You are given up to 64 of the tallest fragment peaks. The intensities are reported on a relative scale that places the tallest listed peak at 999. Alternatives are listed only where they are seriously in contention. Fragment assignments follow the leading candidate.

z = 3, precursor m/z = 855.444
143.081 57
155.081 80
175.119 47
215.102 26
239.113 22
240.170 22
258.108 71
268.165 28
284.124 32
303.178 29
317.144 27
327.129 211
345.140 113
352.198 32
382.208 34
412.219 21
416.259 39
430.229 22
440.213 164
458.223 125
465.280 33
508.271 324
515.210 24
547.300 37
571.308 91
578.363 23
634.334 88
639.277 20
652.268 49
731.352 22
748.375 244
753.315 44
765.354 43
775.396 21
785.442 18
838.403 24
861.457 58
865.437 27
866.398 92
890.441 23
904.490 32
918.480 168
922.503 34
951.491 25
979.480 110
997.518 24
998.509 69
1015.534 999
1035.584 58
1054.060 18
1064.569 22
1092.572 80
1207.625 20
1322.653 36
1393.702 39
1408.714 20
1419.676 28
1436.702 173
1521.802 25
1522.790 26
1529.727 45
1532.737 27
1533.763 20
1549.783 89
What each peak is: 175.12 [y1], 303.18 [y2], 416.26 [y3], 547.30 [y4], 634.33 [y5], 748.38 [y6], 861.46 [y7], 918.48 [y8], 1015.53 [y9], 508.27 [y9++], 1529.73 [y14], 890.44 [y16++], 997.52 [y18++], 1054.06 [y19++], 143.08 [b1], 258.11 [b2], 345.14 [b3], 458.22 [b4], 571.31 [b5], 785.44 [b7], 922.50 [b8], 1035.58 [b9], 1207.63 [b11], 1322.65 [b12], 1436.70 [b13], 1549.78 [b14], 775.40 [b14++], 731.35 [y6-NH3], 998.51 [y9-NH3], 327.13 [b3-H2O], 440.21 [b4-H2O], 904.49 [b8-H2O], 1419.68 [b13-NH3], 317.14 [a3], 430.23 [a4], 1408.71 [a13], 155.08 [int. PG], 239.11 [int. TH], 268.17 [int. LPG], 352.20 [int. LTH], 382.21 [int. NLPG], 465.28 [int. LLTH]
Candidate: [Carbamyl]-VDSILLTHIGDDNLPGINSMLQR
How sure: strong
PTMs: carbamylation on the N-terminus | Elemental formula: C109H182N32O37S | Monoisotopic mass: 2563.3064 Da | Intensity explained: 83% | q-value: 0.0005 | From protein: Microtubule-associated protein 1B (Map1b, P15205) | Organism: Rattus norvegicus | Precursor neutral mass: 2563.310 Da

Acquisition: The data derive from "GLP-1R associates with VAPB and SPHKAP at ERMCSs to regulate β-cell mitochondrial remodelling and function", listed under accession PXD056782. The origin of the sample is Rattus norvegicus. Experimental condition: material: beta cell line (insulinoma cells); extract: anti-FLAG co-immunoprecipitate, on-bead tryptic digest. The peptides come from proteins digested with trypsin. Fragmentation by HCD; spectra measured on Q Exactive.